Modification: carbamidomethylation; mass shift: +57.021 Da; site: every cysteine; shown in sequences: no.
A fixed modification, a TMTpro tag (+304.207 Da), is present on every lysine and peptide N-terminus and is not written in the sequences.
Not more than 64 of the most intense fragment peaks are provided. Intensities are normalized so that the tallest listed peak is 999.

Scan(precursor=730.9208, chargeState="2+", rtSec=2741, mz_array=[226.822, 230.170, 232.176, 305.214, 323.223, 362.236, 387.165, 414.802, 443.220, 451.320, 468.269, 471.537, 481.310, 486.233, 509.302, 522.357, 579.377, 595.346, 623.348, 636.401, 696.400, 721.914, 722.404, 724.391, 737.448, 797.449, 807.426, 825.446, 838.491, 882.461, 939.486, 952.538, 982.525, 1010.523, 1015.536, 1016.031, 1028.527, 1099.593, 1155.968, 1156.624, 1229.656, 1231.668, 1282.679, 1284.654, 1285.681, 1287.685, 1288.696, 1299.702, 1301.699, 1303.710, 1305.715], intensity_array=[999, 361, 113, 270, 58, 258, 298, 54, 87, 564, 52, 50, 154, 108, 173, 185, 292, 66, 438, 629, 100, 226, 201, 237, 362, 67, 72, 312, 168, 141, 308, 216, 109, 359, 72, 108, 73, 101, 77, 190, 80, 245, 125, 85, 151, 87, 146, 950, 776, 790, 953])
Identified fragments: intact tag 305.214, b1 362.236, y1 451.320, a2 481.310, b2 509.302, y2 522.357, y3 579.377, a3 595.346, b3 623.348, y4 636.401, a4 696.400, prec-H2O^2 721.914, prec-NH3^2 722.404, b4 724.391, y5 737.448, a5 797.449, b5-H2O 807.426, b5 825.446, y6 838.491, b6 882.461, b7 939.486, y7 952.538, a8 982.525, b8 1010.523
Match: GFNTTGGAK
P(correct): 0.99
Not ruled out: none close
Mods: only the fixed ones
Chemical formula: C52[13C]14H107N13[15N]4O19
Bonds covered: 8 of 8
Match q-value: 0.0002
Protein's organism: Bdellovibrio bacteriovorus
Observed mass: 1459.827 Da
Order not shown by the fragments: none

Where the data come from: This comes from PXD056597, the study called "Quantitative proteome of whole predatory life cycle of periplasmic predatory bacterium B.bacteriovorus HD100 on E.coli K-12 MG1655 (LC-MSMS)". The sample was taken from Bdellovibrio bacteriovorus HD100. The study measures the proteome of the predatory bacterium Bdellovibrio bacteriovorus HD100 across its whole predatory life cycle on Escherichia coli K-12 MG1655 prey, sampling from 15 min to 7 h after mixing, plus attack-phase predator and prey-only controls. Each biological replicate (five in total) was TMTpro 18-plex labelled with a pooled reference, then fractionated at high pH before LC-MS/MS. Sample conditions: strain: HD100 and K-12 MG1655; material: cell pellet; genotype: wild type; medium: Ca/HEPES buffer. Digestion of the proteins employed trypsin. Acquisition instrument: Orbitrap Fusion Lumos.